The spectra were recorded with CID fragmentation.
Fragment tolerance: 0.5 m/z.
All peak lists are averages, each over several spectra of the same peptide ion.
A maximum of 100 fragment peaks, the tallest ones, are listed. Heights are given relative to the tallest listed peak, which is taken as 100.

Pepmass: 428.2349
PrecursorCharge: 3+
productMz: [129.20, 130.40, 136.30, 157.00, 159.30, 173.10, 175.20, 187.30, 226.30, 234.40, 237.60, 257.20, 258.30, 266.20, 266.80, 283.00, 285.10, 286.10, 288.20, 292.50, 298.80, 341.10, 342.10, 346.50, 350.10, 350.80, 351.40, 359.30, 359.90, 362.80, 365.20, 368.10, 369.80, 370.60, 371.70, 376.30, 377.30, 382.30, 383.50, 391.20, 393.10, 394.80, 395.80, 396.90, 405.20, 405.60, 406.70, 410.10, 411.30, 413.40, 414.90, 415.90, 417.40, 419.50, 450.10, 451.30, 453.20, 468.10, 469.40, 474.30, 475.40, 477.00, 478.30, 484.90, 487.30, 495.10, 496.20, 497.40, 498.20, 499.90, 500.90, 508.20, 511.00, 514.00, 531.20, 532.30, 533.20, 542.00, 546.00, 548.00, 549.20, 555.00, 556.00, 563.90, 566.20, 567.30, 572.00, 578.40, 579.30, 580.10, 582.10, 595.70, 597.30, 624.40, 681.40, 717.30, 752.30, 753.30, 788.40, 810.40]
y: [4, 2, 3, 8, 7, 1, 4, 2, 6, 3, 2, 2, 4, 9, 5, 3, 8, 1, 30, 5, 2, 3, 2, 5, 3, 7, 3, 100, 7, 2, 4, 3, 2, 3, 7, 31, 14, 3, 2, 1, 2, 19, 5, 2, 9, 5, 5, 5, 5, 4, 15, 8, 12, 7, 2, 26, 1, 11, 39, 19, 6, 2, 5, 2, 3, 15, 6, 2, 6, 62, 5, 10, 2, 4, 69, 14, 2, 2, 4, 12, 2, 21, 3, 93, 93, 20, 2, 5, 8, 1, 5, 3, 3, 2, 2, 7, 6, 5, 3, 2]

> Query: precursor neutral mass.
1281.683 Da = 3 × (m/z − 1.00728).

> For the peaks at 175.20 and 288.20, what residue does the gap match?
Gap: 113.00 | Match: leucine or isoleucine (L/I) | Residue mass: 113.08

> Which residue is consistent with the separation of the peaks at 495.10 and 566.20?
It works out to 71.10, which fits alanine (A) (residue mass 71.04).

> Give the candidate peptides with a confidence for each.
1. GVQPIAWGDALR [0.99]

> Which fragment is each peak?
175.20 → y1
266.20 → y5 2+
285.10 → b3
288.20 → y2
359.30 → y3 or y6 2+
394.80 → y7 2+
405.20 → b8 2+
451.30 → y8 2+
474.30 → y4
475.40 → y4 M+1
495.10 → b5
496.20 → b5 M+1
499.90 → y9 2+
531.20 → y5
532.30 → y5 M+1
555.00 → b11 2+ or y10-H2O 2+
563.90 → y10 2+
566.20 → b6
567.30 → b6 M+1
717.30 → y6
752.30 → b7
788.40 → y7

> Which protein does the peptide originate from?
Anaerobic glycerol-3-phosphate dehydrogenase subunit A (glpA, P0A9C0), residues 508 to 519.

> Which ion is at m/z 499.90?
The peak at m/z 499.90 is assigned to y9 2+, which represents the last 9 residues (PIAWGDALR), charge 2+.

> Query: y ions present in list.
y1, y2, y4, y5, y6, y7, y8, y9 and y10.

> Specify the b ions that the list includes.
b3, b5, b6, b7 and b8.